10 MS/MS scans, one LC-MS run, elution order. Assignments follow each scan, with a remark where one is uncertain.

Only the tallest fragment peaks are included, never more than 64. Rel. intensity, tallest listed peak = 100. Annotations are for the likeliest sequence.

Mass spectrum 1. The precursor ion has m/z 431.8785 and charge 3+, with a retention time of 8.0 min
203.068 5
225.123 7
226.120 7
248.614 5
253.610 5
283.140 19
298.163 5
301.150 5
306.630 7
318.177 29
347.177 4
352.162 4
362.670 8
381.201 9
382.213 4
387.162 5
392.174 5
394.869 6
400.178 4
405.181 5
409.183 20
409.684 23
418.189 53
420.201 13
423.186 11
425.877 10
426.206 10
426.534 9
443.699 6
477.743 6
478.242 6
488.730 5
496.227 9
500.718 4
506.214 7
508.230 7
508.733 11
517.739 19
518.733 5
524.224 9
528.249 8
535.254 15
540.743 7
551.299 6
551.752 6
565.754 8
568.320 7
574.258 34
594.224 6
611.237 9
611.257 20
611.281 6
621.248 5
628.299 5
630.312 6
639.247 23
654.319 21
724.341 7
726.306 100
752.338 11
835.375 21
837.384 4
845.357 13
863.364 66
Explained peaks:
225.123  b2
301.150  y3-NH3
318.177  y3
387.162  internal DDR
394.869  y10+++
423.186  b7-H2O++
425.877  precursor-H2O+++
426.206  precursor-NH3+++
477.743  y8++
478.242  y8++ isotope
488.730  b8++
508.230  b9-H2O++
524.224  internal DRDH
535.254  y9++
551.299  y5-NH3
565.754  b10-NH3++
568.320  y5
574.258  b10++
611.281  b5
726.306  b6
835.375  a7
845.357  b7-H2O
863.364  b7
Candidate peptides: {"(pyro)-ELDDRDHLGNK": "75%"}

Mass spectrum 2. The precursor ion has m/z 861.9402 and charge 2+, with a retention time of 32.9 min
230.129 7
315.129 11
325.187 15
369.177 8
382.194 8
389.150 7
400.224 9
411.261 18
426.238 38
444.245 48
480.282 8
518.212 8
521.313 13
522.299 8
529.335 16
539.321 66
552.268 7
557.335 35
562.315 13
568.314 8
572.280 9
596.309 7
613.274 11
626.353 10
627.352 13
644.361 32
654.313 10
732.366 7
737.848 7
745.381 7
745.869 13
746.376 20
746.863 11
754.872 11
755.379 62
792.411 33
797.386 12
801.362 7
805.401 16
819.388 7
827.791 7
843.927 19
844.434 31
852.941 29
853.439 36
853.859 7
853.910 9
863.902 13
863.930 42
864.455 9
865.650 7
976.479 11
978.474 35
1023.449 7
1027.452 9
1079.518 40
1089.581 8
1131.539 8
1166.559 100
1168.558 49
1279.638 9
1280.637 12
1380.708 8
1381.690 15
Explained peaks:
325.187  b3-H2O
426.238  b4-H2O
444.245  b4
529.335  a5
539.321  b5-H2O
557.335  b5
562.315  y5
626.353  b6-H2O
644.361  b6
745.869  y14-H2O++
746.376  y14-H2O++ isotope
754.872  y14++
792.411  y7
805.401  y15++
852.941  precursor-H2O++
853.439  precursor-NH3++
978.474  y9
1079.518  y10
1166.559  y11
1279.638  y12
1280.637  y12 isotope
Candidate peptides: {"LTQTLSTDASE(me)TQSVK": "85%"}
Precursor mass error: -1.4 ppm

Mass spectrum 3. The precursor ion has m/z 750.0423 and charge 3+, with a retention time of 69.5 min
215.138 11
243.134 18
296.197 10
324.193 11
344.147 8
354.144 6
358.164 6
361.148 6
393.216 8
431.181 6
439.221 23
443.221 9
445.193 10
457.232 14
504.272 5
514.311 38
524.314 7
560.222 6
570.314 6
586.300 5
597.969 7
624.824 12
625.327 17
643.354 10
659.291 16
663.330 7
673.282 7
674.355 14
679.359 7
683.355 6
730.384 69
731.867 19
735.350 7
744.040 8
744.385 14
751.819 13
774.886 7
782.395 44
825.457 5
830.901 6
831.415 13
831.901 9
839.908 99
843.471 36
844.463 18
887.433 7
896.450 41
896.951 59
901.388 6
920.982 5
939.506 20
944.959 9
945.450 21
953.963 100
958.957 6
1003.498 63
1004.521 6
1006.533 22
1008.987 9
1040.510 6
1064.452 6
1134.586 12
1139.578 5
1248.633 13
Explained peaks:
215.138  a2
243.134  b2
324.193  b3-H2O
344.147  internal DLD
431.181  internal DTDV
439.221  b4-H2O
445.193  internal DLDT
457.232  b4
514.311  y4
570.314  b5
624.824  y10++
625.327  y10++ isotope
643.354  y5
674.355  y11++
730.384  y6
731.867  y12++
744.040  precursor-H2O+++
782.395  y13++
825.457  y7-H2O
830.901  y14-H2O++
839.908  y14++
843.471  y7
896.450  y15++
896.951  y15++ isotope
944.959  y16-H2O++
945.450  y16-NH3++
953.963  y16++
1003.498  y17++
1006.533  y8
1134.586  y9
1248.633  y10
Candidate peptides: {"ELVDLDTDVNQYLSEPGK(cam)R": "70%"}

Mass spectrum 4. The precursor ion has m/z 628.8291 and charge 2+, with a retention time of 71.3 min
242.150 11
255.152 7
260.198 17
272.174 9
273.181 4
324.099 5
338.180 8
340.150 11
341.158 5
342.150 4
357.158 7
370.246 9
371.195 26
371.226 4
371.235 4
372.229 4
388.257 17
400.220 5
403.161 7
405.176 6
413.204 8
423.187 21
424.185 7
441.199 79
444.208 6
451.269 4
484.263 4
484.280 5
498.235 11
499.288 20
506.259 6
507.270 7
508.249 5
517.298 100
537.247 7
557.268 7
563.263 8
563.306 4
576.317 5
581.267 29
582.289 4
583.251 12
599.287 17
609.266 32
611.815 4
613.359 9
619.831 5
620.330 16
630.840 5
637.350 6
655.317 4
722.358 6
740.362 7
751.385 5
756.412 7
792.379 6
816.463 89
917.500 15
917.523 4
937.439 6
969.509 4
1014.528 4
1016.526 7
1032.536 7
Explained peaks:
242.150  internal QL
260.198  y2
340.150  b3
370.246  y3-H2O
371.195  internal IEQ
371.226  y3-NH3
388.257  y3
400.220  y6-NH3++
403.161  internal DTW
413.204  a4
423.187  b4-H2O
441.199  b4
484.280  internal IEQL
499.288  y4-H2O
517.298  y4
557.268  internal WIEQ
609.266  b5-H2O
613.359  y5-NH3
619.831  precursor-H2O++
722.358  b6-H2O
740.362  b6
816.463  y6
1014.528  y8-H2O
1032.536  y8
Candidate peptides: {"(pyro)-ELDTWIEQLK": "75%"}

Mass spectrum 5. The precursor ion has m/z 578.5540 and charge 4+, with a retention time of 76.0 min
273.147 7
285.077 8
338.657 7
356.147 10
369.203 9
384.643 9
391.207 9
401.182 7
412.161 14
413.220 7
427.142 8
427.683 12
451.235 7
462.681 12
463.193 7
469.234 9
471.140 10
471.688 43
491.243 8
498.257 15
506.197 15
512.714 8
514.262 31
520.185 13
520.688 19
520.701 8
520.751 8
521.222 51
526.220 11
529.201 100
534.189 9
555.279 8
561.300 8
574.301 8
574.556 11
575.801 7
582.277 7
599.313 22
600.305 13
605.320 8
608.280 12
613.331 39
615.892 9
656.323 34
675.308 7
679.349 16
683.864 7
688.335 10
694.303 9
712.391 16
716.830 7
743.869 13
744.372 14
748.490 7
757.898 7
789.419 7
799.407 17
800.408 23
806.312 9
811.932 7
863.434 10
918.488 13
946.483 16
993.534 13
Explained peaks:
356.147  internal PEE
391.207  b6-H2O++
401.182  internal DVW
498.257  y3
514.262  b4
574.301  precursor-NH3++++
574.556  precursor-NH3++++ isotope
582.277  y4-NH3
599.313  y4
605.320  b14+++
613.331  b5
679.349  b10++
712.391  y5
743.869  b11++
744.372  b11++ isotope
799.407  b6
800.408  b12++
918.488  a7
946.483  b7
Candidate peptides: {"REIDVWFK(cam)PEEILTWHR": "65%", "REIDVWFKPE(cam)EILTWHR": "5%"}

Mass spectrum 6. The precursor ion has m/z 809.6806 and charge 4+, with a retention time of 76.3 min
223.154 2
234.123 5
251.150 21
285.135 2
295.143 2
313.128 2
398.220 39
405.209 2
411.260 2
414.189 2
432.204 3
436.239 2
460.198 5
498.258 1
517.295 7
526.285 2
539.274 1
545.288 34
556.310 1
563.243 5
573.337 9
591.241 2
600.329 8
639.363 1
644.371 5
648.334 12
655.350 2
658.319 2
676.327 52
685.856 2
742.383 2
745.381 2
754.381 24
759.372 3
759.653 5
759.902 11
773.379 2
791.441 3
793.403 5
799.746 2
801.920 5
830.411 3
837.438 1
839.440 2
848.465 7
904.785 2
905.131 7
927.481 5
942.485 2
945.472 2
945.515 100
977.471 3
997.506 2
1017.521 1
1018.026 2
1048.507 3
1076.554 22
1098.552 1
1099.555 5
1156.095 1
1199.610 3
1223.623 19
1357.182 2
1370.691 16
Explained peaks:
405.209  y3
411.260  b4
655.350  y5
742.383  y6
759.653  y27++++
759.902  y27++++ isotope
799.746  y21+++
837.438  y22+++
839.440  y15++
904.785  y24+++
942.485  y25+++
1017.521  y18++
1018.026  y18++ isotope
1098.552  y10
Candidate peptides: {"LSPLISDLSLYDIQHTK(cam)GVGADLSHIETR": "25%", "LSPLISDLSLYDIQH(cam)TKGVGADLSHIETR": "10%"}

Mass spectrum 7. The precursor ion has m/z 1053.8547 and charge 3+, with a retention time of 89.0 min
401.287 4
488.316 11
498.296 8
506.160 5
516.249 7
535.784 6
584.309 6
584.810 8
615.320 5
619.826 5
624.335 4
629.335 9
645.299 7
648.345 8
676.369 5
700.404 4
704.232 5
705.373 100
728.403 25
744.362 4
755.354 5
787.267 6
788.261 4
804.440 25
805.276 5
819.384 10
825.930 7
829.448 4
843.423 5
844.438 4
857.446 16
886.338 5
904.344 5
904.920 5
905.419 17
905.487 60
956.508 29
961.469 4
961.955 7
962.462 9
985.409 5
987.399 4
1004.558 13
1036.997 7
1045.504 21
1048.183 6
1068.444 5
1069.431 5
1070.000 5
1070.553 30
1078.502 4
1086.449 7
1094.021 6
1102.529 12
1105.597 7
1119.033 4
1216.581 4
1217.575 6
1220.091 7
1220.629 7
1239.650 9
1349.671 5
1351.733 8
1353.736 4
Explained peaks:
401.287  y3
488.316  y4
498.296  b5
629.335  b6
648.345  y5
700.404  a7
705.373  y6
728.403  b7
804.440  y7
829.448  a8
857.446  b8
905.487  y8
956.508  b9
1004.558  y9
1048.183  precursor-NH3+++
1070.553  b10
1078.502  b20++
1105.597  y10
1119.033  b21-H2O++
1216.581  y22++
1220.629  y11
1349.671  y12
1351.733  b13
Candidate peptides: {"LVGLDMVEVNPAIGNHC(triox)EDTVTVGC(cam)SLIR": "85%"}
Precursor mass error: +11.9 ppm

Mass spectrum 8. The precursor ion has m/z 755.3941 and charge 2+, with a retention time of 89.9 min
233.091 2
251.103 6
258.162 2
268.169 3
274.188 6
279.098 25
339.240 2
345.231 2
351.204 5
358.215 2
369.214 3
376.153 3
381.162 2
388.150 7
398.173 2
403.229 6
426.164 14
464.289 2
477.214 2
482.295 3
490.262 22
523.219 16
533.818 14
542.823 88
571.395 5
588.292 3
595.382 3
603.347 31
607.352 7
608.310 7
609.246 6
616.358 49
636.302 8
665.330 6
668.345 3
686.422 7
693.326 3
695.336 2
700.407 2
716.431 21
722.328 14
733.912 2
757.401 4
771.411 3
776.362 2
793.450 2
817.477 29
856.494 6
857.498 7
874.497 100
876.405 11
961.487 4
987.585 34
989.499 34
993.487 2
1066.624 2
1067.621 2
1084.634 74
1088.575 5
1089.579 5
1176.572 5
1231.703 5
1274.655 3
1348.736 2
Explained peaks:
251.103  a2
274.188  y2
279.098  b2
358.215  internal FPI
369.214  internal PIGT
398.173  a3
403.229  y3
426.164  b3
482.295  internal PIGTL
490.262  y4
523.219  b4
533.818  y10-H2O++
542.823  y10++
595.382  internal PIGTLL
603.347  y5
607.352  y11-H2O++
608.310  a5
616.358  y11++
636.302  b5
665.330  a6
693.326  b6
716.431  y6
776.362  b7-H2O
817.477  y7
856.494  y8-H2O
857.498  y8-H2O isotope
874.497  y8
987.585  y9
1066.624  y10-H2O
1067.621  y10-NH3
1084.634  y10
1231.703  y11
Candidate peptides: {"(fo)-YSFPIGTLLSEVR": "65%", "YS(fo)FPIGTLLSEVR": "20%"}

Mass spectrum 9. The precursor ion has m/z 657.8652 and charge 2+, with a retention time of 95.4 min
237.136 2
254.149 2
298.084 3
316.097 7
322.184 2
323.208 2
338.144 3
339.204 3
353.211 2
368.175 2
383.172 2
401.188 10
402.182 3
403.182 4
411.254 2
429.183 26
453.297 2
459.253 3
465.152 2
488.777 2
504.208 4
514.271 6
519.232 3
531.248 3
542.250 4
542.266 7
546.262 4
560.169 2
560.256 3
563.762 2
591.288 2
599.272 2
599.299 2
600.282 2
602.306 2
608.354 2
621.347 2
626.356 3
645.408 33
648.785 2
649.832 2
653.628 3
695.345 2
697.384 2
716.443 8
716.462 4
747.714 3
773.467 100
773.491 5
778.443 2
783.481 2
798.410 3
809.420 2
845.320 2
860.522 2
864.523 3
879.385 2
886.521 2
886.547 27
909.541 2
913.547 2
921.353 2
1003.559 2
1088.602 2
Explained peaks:
298.084  b3-H2O
316.097  b3
322.184  y2
339.204  internal IGAP
401.188  a4
429.183  b4
514.271  a5
542.266  b5
645.408  y5
716.443  y6
773.467  y7
886.547  y8
Candidate peptides: {"C(pyrocam)TALIGAPIIFR": "70%"}

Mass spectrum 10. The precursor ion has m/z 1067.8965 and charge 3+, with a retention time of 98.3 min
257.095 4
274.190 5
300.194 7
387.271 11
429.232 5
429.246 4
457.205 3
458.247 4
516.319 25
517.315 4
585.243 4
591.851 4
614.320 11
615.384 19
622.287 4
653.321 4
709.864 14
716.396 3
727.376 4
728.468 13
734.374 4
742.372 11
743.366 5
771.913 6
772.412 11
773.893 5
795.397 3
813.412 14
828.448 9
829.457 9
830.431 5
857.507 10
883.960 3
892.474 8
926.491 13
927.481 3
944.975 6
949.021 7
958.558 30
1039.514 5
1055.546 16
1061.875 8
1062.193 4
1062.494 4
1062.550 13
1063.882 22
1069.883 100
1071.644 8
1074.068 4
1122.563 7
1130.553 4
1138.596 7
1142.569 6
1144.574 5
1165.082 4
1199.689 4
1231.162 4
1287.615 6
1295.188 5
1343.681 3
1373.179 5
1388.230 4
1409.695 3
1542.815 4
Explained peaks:
274.190  y2
300.194  b3
387.271  y3
429.232  b4
457.205  internal LNND
516.319  y4
614.320  b6
615.384  y5
728.468  y6
743.366  b7
857.507  y7
927.481  b9
1055.546  b10
Candidate peptides: {"SIVEGQEALQAYLQLNNDQINEIVELVR with an M+3 precursor": "55%", "SIVEGQEALQAYLQLNN(deam)DQINEIVELVR with an M+2 precursor": "10%", "SIVEGQEALQAYLQLNNDQIN(deam)EIVELVR with an M+2 precursor": "10%", "SIVEGQEALQAYLQLN(deam)NDQINEIVELVR with an M+2 precursor": "10%"}

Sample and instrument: Sampled organism(s): Adineta vaga. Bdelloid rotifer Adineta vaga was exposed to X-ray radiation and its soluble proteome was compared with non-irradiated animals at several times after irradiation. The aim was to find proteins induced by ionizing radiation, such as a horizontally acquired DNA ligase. Recorded for this sample: material: whole animal soluble protein extract. Digestion protease: trypsin. Source instrument: timsTOF Pro.